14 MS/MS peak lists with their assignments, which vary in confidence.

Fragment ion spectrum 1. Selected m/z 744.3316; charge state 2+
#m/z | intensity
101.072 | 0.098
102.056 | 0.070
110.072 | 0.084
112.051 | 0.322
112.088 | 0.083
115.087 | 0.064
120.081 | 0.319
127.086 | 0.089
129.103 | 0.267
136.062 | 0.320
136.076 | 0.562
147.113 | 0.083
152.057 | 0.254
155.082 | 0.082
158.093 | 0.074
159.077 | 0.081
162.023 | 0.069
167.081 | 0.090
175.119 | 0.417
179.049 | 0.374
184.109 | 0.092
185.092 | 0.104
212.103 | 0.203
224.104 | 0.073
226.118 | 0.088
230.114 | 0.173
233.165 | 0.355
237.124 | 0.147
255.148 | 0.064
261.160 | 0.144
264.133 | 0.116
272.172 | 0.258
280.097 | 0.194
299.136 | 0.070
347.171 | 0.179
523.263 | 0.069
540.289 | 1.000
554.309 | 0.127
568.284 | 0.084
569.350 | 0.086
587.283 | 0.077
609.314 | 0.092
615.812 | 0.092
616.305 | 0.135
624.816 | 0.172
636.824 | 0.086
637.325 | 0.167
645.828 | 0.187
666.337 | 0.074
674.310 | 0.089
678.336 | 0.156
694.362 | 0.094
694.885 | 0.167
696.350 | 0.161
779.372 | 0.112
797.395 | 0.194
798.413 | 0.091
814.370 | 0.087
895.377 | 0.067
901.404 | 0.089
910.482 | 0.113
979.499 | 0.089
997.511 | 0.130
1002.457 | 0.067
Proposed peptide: AGTYSLTSS[Phospho]PPNGR [highly likely, 90%] / AGTYSLTS[Phospho]SPPNGR [less likely, 5%]
The peaks do not settle the modification site.
Modified residues: phosphorylation on S9
Elemental formula: C59H95N18O25P
Bonds covered: 3 of 13
Residues whose order the peaks leave open: A1-T3, Y4-S9, P10-G13
Matched peaks for the leading candidate:
175.119	y1
540.289	y5
230.114	b3
158.093	y1-NH3
523.263	y5-NH3
609.314	y6-H3PO4
696.350	y7-H3PO4
797.395	y8-H3PO4
910.482	y9-H3PO4
997.511	y10-H3PO4
212.103	b3-H2O
101.072	a2
112.088	Imm-R-NH3
136.076	Imm-Y

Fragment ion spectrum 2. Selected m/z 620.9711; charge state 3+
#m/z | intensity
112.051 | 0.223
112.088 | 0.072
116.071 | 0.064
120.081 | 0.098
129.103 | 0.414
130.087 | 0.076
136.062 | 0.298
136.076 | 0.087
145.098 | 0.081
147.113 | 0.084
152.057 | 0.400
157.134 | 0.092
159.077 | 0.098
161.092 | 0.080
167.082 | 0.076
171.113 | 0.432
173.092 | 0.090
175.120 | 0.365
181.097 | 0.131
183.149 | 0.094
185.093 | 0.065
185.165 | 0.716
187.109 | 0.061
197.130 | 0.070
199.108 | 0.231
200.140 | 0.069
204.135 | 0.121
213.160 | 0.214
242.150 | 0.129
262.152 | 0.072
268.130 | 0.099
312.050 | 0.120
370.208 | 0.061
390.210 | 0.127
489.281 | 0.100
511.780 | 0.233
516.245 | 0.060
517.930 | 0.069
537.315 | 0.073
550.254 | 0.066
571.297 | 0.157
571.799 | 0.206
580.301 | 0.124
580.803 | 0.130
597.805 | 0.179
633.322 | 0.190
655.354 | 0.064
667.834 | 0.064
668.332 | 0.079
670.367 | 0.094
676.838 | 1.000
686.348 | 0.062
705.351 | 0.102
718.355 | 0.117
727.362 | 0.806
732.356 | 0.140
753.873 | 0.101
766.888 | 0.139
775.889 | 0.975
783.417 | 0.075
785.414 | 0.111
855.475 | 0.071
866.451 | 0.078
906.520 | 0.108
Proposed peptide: IVPTSAGDRGGPPS[Phospho]VGASR [almost certain, 99%]
Modified residues: phosphorylation on S14
Elemental formula: C74H126N25O29P
Bonds covered: 5 of 18
Residues whose order the peaks leave open: I1-V2, P3-S14, G16-A17
Matched peaks:
175.120	y1
262.152	y2
390.210	y4
489.281	y5
550.254	y17+++
213.160	b2
655.354	y7-H3PO4
866.451	y10-H3PO4
511.780	y11-H3PO4++
597.805	y13-H3PO4++
633.322	y14-H3PO4++
676.838	y15-H3PO4++
775.889	y17-H3PO4++
185.165	a2
159.077	internal SA
171.113	internal PT-CO
181.097	internal PT-H2O
197.130	internal VP
199.108	internal PT
112.088	Imm-R-NH3

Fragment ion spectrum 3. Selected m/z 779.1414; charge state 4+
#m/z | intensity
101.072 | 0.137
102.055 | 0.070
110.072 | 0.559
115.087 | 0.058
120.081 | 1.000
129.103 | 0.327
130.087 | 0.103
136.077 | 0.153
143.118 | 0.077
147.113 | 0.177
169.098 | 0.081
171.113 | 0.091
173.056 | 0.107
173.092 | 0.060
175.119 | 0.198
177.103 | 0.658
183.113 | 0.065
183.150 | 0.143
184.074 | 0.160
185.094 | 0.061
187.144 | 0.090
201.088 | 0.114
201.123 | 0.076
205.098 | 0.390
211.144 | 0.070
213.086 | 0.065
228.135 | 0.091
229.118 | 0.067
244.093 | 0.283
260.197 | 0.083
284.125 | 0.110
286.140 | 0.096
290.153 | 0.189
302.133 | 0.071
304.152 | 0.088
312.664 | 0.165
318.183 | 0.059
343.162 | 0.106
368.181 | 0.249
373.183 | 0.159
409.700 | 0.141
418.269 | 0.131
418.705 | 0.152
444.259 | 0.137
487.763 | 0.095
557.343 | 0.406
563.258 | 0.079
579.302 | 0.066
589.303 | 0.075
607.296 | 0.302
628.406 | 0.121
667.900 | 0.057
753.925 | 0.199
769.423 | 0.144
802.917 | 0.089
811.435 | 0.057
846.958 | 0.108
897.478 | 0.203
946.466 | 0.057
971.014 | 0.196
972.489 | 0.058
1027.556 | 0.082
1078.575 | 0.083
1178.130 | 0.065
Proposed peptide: GFLDGAVAETLFTADGDVIKRS[Phospho]PDLPATR isolated at M+1 [almost certain, 99%]
Modified residues: phosphorylation on S22
Elemental formula: C134H215N36O47P
Bonds covered: 8 of 28
Residues whose order the peaks leave open: G1-F2, D4-F12, T13-D15, G16-S22, P23-D24, P26-T28
Matched peaks:
175.119	y1
444.259	y4
557.343	y5
769.423	y7
802.917	y14++
946.466	y17++
205.098	b2
318.183	b3
667.900	y12-H3PO4++
753.925	y14-H3PO4++
811.435	y15-H3PO4++
846.958	y16-H3PO4++
897.478	y17-H3PO4++
971.014	y18-H3PO4++
1027.556	y19-H3PO4++
1178.130	y22-H3PO4++
177.103	a2
143.118	internal AV-CO
169.098	internal PA
171.113	internal AV
173.056	internal DG
173.092	internal TA
183.150	internal LP-CO
185.094	internal PD-CO
201.088	internal AE
201.123	internal LD-CO
211.144	internal LP
213.086	internal PD
228.135	internal GAV
229.118	internal LD
244.093	internal DGA
284.125	internal AET-H2O
286.140	internal LDG
302.133	internal AET
343.162	internal DGAV
102.055	Imm-E
120.081	Imm-F

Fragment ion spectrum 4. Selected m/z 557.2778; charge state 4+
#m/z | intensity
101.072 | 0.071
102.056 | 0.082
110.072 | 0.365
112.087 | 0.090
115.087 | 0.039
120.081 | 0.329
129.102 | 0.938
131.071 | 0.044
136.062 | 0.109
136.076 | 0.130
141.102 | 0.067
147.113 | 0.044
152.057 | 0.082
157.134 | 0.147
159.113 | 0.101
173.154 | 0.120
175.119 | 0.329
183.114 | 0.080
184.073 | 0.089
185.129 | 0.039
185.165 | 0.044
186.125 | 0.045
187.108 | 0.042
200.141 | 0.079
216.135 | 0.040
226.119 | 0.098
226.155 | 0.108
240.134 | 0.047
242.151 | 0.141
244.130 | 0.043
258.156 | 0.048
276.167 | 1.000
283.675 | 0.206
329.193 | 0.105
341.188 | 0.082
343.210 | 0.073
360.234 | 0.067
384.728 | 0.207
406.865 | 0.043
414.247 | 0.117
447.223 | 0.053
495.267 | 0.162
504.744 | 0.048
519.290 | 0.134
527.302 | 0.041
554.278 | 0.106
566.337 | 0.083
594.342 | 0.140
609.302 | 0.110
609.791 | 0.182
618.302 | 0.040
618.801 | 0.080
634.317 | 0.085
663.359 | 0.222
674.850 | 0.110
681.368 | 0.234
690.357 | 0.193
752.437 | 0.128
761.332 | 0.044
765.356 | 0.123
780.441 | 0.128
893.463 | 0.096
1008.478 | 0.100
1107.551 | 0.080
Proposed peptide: TRAPS[Phospho]VSVIQVDKMDKDTR [highly likely, 90%] / TRAPSVS[Phospho]VIQVDKMDKDTR [less likely, 5%]
The peaks do not settle the modification site.
Modified residues: phosphorylation on S5
Elemental formula: C89H157N28O34PS
Bonds covered: 11 of 18
Residues whose order the peaks leave open: T1-R2, P4-V8, D12-K13, K16-D17
Matched peaks for the leading candidate:
175.119	y1
276.167	y2
519.290	y4
634.317	y5
765.356	y6
1008.478	y8
504.744	y8++
1107.551	y9
554.278	y9++
618.302	y10++
674.850	y11++
258.156	b2
329.193	b3
609.302	y10-H2O++
609.791	y10-NH3++
495.267	b5-H3PO4
594.342	b6-H3PO4
681.368	b7-H3PO4
761.332	b7-H2O
341.188	b7-H3PO4++
780.441	b8-H3PO4
159.113	internal VS-CO
187.108	internal VS
216.135	internal DK-CO
242.151	internal IQ
244.130	internal DK
101.072	Imm-Q
112.087	Imm-R-NH3

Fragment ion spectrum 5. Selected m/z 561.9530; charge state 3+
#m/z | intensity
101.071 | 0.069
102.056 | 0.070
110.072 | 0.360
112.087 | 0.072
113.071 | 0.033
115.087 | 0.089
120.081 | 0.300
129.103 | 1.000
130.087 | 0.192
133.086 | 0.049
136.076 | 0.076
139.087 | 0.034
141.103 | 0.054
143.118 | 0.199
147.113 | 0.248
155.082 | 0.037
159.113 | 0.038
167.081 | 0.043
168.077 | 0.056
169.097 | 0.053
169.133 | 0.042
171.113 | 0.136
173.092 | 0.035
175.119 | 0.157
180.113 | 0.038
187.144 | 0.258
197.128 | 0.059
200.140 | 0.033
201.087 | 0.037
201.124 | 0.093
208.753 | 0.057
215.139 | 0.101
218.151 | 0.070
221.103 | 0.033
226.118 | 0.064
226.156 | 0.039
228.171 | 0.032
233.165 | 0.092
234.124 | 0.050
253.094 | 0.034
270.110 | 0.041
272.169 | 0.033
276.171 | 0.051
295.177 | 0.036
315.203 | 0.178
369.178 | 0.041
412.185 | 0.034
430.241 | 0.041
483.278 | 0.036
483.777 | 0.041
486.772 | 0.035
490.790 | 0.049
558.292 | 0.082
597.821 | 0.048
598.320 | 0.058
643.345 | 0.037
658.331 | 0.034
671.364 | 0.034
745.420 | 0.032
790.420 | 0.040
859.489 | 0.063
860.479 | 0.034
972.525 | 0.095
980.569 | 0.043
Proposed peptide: VAESVKS[Phospho]IFGRDPAK [highly likely, 90%] / VAES[Phospho]VKSIFGRDPAK [less likely, 10%]
The peaks do not settle the modification site.
Modified residues: phosphorylation on S7
Elemental formula: C71H119N20O25P
Bonds covered: 6 of 14
Residues whose order the peaks leave open: V1-A2, E3-I8, G10-D12
Matched peaks for the leading candidate:
147.113	y1
218.151	y2
315.203	y3
643.345	y6
790.420	y7
171.113	b2
129.103	y1-H2O
130.087	y1-NH3
200.140	y2-H2O
201.124	y2-NH3
972.525	y9-H3PO4
486.772	y9-H3PO4++
369.178	b4-H2O
143.118	a2
102.056	Imm-E
112.087	Imm-R-NH3
120.081	Imm-F

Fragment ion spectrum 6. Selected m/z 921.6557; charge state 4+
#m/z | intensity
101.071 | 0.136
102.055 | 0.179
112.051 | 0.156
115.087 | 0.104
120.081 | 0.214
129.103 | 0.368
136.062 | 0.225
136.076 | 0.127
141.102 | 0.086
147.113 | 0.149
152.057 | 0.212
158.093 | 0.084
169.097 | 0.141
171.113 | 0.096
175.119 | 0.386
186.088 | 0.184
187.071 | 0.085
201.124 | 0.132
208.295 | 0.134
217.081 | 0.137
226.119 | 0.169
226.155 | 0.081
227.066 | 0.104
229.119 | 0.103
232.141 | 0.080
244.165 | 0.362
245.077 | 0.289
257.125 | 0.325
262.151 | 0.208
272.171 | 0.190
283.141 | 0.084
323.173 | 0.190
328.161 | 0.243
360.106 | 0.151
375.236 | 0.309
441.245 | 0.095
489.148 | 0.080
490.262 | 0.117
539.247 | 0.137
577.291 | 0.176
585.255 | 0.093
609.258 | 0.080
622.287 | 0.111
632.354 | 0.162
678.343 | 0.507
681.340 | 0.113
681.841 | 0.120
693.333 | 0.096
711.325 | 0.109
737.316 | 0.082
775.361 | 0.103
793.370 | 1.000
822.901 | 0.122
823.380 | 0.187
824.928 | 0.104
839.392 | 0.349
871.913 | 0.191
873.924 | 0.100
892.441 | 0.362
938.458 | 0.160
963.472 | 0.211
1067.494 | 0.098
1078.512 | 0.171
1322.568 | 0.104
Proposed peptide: no reliable match

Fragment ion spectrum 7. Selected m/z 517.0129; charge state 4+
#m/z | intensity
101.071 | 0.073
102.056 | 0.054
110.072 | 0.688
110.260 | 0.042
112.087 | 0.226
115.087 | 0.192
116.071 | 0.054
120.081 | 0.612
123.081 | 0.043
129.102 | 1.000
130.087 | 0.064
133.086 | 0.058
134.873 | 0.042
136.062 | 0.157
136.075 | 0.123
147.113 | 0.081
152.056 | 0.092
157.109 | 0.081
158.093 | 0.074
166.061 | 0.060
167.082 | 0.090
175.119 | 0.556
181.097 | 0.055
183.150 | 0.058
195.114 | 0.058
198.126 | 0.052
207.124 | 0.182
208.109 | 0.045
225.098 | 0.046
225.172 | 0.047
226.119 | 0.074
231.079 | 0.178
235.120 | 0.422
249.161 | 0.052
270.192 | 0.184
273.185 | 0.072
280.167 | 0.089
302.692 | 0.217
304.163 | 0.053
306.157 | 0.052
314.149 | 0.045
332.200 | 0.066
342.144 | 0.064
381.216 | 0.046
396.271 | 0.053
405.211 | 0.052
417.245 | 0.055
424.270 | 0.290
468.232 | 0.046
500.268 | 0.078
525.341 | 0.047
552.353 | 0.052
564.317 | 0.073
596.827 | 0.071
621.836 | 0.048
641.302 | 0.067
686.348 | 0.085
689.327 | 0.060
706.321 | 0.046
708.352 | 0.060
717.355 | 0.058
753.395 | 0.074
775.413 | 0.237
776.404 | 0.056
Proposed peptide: RLPGKENGRTT[Phospho]PNFLER [more likely than not, 80%] / RLPGKENGRT[Phospho]TPNFLER [less likely, 20%]
The peaks do not settle the modification site.
Matched peaks for the leading candidate:
175.119	y1
304.163	y2
417.245	y3
564.317	y4
775.413	y6
270.192	b2
424.270	b4
552.353	b5
157.109	y1-H2O
158.093	y1-NH3
708.352	y12-H3PO4++
332.200	b6-H2O++
596.827	b11-H3PO4++
396.271	a4
102.056	Imm-E
112.087	Imm-R-NH3
120.081	Imm-F
776.404	y6 M+1

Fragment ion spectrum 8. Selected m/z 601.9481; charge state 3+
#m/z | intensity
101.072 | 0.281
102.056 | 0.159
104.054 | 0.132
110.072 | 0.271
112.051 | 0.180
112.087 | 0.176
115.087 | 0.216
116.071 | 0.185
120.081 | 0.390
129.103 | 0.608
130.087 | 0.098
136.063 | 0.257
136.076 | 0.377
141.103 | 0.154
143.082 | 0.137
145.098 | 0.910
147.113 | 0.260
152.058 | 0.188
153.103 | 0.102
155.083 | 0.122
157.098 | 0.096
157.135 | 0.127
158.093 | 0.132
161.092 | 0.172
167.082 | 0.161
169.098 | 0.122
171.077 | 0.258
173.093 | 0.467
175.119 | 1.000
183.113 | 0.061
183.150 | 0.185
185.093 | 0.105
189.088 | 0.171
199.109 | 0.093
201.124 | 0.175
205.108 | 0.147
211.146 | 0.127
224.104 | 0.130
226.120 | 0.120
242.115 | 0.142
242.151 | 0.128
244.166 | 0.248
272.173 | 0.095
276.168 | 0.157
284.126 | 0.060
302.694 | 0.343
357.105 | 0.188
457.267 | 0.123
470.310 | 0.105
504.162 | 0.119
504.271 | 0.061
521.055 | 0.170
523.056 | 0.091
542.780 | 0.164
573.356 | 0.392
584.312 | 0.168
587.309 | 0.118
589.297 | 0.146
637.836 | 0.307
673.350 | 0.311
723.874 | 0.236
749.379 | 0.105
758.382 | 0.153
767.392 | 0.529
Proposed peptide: TASTATMES[Phospho]ARLSIER [more likely than not, 75%] / TASTATMESARLS[Phospho]IER [less likely, 25%]
The peaks do not settle the modification site.
Matched peaks for the leading candidate:
175.119	y1
504.271	y4
173.093	b2
158.093	y1-NH3
457.267	y8-H3PO4++
587.309	y10-H3PO4++
637.836	y11-H3PO4++
673.350	y12-H3PO4++
723.874	y13-H3PO4++
767.392	y14-H3PO4++
155.083	b2-H2O
242.115	b3-H2O
145.098	a2
470.310	internal RLSI
102.056	Imm-E
104.054	Imm-M
112.087	Imm-R-NH3

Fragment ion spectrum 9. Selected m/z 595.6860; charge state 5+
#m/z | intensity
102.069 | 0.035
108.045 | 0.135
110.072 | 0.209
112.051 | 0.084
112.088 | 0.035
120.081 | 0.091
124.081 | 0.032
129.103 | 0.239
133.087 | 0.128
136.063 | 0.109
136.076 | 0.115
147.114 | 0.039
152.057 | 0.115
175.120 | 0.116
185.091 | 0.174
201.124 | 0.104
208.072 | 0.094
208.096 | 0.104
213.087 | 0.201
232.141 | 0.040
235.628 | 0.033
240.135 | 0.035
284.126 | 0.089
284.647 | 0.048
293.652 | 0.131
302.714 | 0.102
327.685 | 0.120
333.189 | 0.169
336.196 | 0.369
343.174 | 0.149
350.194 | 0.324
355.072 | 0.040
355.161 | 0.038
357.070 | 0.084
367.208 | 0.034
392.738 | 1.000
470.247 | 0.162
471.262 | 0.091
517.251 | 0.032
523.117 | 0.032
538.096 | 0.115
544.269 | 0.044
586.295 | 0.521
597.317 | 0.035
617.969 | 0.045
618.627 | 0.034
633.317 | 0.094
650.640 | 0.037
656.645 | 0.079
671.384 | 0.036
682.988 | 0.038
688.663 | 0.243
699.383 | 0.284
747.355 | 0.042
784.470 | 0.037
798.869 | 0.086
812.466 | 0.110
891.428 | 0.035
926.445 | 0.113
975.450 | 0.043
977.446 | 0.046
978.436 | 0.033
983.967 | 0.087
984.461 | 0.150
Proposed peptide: RADKDIIPDAAIRHS[Phospho]QETENYHTGR isolated at M+1 [highly likely, 95%]
Modified residues: phosphorylation on S15
Elemental formula: C121H194N41O45P
Bonds covered: 12 of 24
Residues whose order the peaks leave open: R1-D3, K4-D5, P8-D9, A10-E17, T18-E19
Matched peaks:
175.120	y1
232.141	y2
333.189	y3
470.247	y4
235.628	y4++
633.317	y5
747.355	y6
977.446	y8
975.450	y16++
343.174	b3
586.295	b5
293.652	b5++
699.383	b6
350.194	b6++
812.466	b7
798.869	y13-H3PO4++
926.445	y16-H3PO4++
983.967	y17-H3PO4++
284.647	b5-H2O++
671.384	a6
784.470	a7
284.126	internal PDA
355.161	internal PDAA
110.072	Imm-H
112.088	Imm-R-NH3
136.076	Imm-Y
978.436	y8 M+1
984.461	y17-H3PO4++ M+1

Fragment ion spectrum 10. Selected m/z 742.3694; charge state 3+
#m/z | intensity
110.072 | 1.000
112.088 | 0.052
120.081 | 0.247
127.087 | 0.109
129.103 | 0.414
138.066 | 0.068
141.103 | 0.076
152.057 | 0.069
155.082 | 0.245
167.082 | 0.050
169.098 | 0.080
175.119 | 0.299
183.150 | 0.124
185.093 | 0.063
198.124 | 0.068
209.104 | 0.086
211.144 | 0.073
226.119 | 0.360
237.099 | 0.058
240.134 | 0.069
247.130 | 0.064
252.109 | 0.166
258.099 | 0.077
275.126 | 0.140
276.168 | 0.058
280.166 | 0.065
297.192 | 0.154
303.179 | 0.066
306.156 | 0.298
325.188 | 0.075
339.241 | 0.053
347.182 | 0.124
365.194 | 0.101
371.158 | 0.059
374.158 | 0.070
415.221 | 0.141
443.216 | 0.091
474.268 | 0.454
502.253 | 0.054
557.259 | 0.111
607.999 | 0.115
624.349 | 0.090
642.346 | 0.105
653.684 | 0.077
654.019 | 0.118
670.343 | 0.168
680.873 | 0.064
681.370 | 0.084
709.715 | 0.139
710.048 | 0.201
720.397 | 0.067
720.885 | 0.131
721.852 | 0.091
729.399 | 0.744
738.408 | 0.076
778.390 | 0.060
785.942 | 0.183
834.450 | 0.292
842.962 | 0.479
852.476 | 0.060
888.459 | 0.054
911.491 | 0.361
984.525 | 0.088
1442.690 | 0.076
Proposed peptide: PAHHNLPPVSSRPPPS[Phospho]PTTR [more likely than not, 80%] / PAHHNLPPVSS[Phospho]RPPPSPTTR [less likely, 10%] / PAHHNLPPVS[Phospho]SRPPPSPTTR [less likely, 10%]
The peaks do not settle the modification site.
Matched peaks for the leading candidate:
175.119	y1
276.168	y2
474.268	y4
778.390	y14++
169.098	b2
306.156	b3
443.216	b4
557.259	b5
670.343	b6
834.450	y8-H3PO4
680.873	y13-H3PO4++
729.399	y14-H3PO4++
785.942	y15-H3PO4++
842.962	y16-H3PO4++
911.491	y17-H3PO4++
141.103	a2
415.221	a4
642.346	a6
709.715	precursor-H3PO4+++
183.150	internal LP-CO
209.104	internal AH
211.144	internal LP
247.130	internal HH-CO
252.109	internal HN
275.126	internal HH
325.188	internal NLP
365.194	internal HNL
502.253	internal HHNL
624.349	internal PPVSSR
110.072	Imm-H
112.088	Imm-R-NH3
681.370	y13-H3PO4++ M+1
710.048	precursor-H3PO4+++ M+1

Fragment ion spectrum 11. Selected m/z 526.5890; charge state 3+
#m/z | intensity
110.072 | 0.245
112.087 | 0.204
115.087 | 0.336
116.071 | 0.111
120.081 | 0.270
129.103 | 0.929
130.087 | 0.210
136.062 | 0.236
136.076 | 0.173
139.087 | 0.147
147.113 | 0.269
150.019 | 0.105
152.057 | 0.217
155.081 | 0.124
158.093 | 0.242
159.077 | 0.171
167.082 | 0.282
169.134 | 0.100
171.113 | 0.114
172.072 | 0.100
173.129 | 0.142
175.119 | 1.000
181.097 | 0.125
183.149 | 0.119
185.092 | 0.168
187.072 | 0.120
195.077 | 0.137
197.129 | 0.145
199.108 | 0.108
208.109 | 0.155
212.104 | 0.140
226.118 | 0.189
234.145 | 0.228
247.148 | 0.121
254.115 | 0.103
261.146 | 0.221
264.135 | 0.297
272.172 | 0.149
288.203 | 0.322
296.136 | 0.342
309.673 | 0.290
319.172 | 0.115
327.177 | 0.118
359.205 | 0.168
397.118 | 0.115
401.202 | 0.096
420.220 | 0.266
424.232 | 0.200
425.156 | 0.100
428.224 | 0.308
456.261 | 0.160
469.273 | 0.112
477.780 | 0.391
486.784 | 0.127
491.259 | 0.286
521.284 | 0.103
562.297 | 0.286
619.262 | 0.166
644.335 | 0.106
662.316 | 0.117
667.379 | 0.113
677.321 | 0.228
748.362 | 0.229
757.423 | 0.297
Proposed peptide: not identified

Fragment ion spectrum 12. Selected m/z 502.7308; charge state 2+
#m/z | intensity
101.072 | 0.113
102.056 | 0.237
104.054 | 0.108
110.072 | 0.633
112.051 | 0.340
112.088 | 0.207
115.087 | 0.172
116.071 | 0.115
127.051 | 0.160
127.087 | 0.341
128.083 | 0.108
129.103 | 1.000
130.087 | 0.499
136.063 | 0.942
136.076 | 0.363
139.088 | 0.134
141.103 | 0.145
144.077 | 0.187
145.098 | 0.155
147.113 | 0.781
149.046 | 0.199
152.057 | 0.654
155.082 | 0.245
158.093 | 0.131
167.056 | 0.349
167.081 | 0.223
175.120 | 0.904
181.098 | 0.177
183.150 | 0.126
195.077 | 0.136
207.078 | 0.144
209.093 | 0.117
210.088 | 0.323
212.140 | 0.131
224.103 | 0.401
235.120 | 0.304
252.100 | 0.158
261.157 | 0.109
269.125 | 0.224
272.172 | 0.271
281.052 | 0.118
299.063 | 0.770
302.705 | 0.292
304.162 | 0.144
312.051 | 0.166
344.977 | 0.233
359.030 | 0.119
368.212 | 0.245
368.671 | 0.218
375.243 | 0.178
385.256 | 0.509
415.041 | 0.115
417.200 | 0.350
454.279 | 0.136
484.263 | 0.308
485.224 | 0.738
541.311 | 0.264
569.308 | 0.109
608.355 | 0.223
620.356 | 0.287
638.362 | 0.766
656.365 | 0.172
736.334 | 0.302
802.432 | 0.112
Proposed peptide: NGPPSS[Phospho]PLR [highly likely, 95%]
Modified residues: phosphorylation on S6
Elemental formula: C39H66N13O16P
Bonds covered: 4 of 8
Residues whose order the peaks leave open: N1-G2, P4-S6, P7-L8
Matched peaks:
175.120	y1
385.256	y3
736.334	y6
368.671	y6++
417.200	y7++
269.125	b3
158.093	y1-NH3
454.279	y4-H3PO4
541.311	y5-H3PO4
638.362	y6-H3PO4
368.212	y7-H3PO4++
252.100	b3-NH3
144.077	a2
112.088	Imm-R-NH3

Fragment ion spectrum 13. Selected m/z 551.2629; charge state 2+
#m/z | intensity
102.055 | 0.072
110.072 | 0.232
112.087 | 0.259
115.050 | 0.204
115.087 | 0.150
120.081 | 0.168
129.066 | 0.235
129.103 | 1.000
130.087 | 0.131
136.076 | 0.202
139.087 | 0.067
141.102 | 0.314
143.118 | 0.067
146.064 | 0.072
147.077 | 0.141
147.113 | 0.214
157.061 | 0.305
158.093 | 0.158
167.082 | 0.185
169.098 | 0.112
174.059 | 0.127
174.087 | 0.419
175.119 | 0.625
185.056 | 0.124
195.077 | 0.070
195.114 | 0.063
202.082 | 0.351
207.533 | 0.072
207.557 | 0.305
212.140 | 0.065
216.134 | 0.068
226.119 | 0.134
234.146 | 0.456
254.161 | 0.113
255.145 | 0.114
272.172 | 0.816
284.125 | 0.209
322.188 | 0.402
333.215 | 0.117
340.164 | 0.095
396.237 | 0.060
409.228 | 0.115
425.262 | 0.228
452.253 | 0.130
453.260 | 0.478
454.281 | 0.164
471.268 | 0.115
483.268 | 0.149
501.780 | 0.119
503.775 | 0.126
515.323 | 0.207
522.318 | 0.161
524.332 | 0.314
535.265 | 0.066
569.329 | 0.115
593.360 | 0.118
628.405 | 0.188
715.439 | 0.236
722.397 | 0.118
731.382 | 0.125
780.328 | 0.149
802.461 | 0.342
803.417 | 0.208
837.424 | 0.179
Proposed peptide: NSSSLS[Phospho]LVSK [highly likely, 95%]
Modified residues: phosphorylation on S6
Elemental formula: C42H77N12O20P
Bonds covered: 4 of 9
Residues whose order the peaks leave open: N1-S2, S3-L7
Matched peaks:
147.113	y1
234.146	y2
333.215	y3
202.082	b2
129.103	y1-H2O
130.087	y1-NH3
216.134	y2-H2O
515.323	y5-H3PO4
628.405	y6-H3PO4
715.439	y7-H3PO4
802.461	y8-H3PO4
185.056	b2-NH3
174.087	a2

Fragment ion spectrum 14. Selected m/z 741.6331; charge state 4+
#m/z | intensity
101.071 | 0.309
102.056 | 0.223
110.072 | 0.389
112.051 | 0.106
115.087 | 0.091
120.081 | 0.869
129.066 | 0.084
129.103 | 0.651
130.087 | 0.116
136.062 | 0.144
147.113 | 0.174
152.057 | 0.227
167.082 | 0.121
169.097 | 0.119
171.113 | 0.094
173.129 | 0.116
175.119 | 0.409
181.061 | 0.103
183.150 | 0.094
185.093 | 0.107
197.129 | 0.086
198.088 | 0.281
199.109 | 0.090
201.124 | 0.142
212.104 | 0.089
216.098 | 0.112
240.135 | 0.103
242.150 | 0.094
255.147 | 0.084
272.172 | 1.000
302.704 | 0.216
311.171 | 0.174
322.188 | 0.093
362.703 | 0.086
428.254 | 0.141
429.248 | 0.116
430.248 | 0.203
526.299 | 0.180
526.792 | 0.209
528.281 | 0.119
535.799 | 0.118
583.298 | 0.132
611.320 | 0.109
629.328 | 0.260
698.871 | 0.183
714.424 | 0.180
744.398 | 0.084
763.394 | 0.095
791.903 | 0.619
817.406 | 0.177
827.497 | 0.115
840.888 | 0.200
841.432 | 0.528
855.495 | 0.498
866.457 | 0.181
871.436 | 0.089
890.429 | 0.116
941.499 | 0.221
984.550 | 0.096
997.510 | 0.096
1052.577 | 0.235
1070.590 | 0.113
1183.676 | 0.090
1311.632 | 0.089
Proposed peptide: no reliable match

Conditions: Sample source (organism): Neurospora crassa. The study asks how Neurospora crassa changes protein phosphorylation in the first minutes after sensing plant cell wall-related sugars. Sucrose-grown wild-type mycelium was starved briefly, then shifted for 2 min to D-galacturonic acid plus L-rhamnose, D-glucose, D-xylose, cellobiose or glucomannodextrins, or kept for 1 h without carbon, with 4 biological replicates. Global proteome and IMAC-enriched phosphoproteome were measured label-free. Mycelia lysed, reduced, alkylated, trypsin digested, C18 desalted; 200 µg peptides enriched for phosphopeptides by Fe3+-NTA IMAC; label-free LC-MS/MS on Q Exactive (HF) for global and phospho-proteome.